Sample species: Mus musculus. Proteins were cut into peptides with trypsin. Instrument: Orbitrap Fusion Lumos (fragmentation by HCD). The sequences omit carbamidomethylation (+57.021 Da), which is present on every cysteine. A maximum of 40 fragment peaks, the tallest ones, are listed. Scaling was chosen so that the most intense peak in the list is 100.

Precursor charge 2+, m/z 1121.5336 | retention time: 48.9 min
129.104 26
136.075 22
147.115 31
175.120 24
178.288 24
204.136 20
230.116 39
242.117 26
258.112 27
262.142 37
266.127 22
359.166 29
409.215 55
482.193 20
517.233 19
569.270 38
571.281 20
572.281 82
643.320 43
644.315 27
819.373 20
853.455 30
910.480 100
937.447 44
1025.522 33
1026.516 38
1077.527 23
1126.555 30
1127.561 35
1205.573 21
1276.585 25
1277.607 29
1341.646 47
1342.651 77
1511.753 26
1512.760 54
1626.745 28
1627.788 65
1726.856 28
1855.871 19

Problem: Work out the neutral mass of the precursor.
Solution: Take the m/z, subtract 1.00728, multiply what remains by 2, and you get 2241.053 Da.

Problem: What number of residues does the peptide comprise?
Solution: 21 residues in total.

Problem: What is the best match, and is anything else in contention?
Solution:
1) GTTQEVDGLSQTDGPLAYFDK - firm

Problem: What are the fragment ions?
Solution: 147.115 y1; 262.142 y2; 409.215 y3; 572.281 y4; 643.320 y5; 853.455 y7; 910.480 y8; 1126.555 y10; 1341.646 y12; 1511.753 y14; 517.233 b5; 129.104 y1-18; 242.117 b3-18; 230.116 int TQ; 258.112 int QE; 136.075 imm Y; 1127.561 y10 iso1

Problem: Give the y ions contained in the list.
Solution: y1, y2, y3, y4, y5, y7, y8, y10, y12 and y14.

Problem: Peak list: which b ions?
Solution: b5.

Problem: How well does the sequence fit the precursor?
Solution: By calculation the m/z is 1121.5291, which means an error of +4.0 ppm.